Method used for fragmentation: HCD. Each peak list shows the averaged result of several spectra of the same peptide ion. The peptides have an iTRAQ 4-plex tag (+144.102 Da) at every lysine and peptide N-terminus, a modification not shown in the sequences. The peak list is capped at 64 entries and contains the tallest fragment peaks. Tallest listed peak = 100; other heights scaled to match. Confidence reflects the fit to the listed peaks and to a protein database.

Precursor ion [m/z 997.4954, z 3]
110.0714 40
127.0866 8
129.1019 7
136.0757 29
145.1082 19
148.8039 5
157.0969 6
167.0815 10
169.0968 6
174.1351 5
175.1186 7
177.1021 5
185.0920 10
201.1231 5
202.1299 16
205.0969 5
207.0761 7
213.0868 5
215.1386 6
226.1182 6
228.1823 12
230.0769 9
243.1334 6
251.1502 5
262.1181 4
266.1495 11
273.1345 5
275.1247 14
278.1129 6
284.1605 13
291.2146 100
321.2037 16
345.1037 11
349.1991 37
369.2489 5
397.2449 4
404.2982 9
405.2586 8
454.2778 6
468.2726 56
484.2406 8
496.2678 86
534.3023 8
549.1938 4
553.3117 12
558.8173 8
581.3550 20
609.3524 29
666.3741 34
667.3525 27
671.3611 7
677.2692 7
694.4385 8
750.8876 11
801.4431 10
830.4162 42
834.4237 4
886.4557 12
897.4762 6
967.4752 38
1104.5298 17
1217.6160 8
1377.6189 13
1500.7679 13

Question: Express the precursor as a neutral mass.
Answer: Using (m/z − 1.00728) × 3, the mass is 2989.464 Da.

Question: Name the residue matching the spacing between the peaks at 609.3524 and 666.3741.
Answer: A difference of 57.0217 is observed; it matches glycine (G), residue mass 57.0215.

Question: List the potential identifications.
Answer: GFFIGYGFNDDIPSVIHHYNFDK (99%)

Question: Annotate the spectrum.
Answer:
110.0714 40 imm(H)
127.0866 8 ?
129.1019 7 ?
136.0757 29 imm(Y)
145.1082 19 whole tag
148.8039 5 ?
157.0969 6 internal PS-CO
167.0815 10 internal PS-H2O
169.0968 6 ?
174.1351 5 a1
175.1186 7 ?
177.1021 5 internal GF-CO
185.0920 10 internal PS
201.1231 5 ?
202.1299 16 b1
205.0969 5 internal GF
207.0761 7 ?
213.0868 5 ?
215.1386 6 ?
226.1182 6 ?
228.1823 12 ?
230.0769 9 internal ND
243.1334 6 ?
251.1502 5 internal IH
262.1181 4 internal FN
266.1495 11 internal PSV-H2O
273.1345 5 ?
275.1247 14 internal HH
278.1129 6 internal YN
284.1605 13 internal PSV
291.2146 100 y1
321.2037 16 a2
345.1037 11 internal NDD
349.1991 37 b2
369.2489 5 ?
397.2449 4 internal IPSV
404.2982 9 ?
405.2586 8 ?
454.2778 6 ?
468.2726 56 a3
484.2406 8 y6++
496.2678 86 b3
534.3023 8 internal PSVIH
549.1938 4 ?
553.3117 12 y3
558.8173 8 ?
581.3550 20 a4
609.3524 29 b4
666.3741 34 b5
667.3525 27 y4
671.3611 7 internal PSVIHH
677.2692 7 ?
694.4385 8 ?
750.8876 11 y11++
801.4431 10 ?
830.4162 42 y5
834.4237 4 ?
886.4557 12 b7
897.4762 6 ?
967.4752 38 y6
1104.5298 17 y7
1217.6160 8 y8
1377.6189 13 b11
1500.7679 13 y11